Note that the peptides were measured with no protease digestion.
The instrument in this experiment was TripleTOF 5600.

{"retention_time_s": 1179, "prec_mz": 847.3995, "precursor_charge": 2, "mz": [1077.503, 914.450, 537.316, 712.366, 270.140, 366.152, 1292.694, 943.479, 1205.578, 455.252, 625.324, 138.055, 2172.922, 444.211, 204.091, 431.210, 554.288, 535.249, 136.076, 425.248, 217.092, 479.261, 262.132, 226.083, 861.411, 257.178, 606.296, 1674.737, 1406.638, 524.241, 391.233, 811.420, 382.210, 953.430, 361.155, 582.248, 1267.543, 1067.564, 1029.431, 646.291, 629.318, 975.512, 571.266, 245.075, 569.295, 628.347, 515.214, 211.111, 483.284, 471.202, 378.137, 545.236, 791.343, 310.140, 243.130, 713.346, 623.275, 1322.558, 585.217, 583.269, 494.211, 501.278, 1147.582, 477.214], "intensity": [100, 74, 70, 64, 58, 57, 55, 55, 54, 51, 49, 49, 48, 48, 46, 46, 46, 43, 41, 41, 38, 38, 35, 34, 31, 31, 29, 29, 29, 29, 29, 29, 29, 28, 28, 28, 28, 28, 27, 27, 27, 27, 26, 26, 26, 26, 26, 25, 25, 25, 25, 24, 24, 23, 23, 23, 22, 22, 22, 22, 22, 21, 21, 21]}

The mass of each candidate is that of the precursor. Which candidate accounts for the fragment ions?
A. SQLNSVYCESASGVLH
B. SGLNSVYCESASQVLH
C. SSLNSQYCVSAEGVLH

Choice C, SSLNSQYCVSAEGVLH.

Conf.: 99%
Fragment matches: immonium Y 136.076, b3-18 270.140, internal-CVSA 361.155, internal-YCV 366.152, y4 425.248, b5-18 471.202, internal-QYCV 494.211, y5 554.288, y6 625.324, y7 712.366, y8 811.420, y9 914.450, y10 1077.503, y11 1205.578, y13 1406.638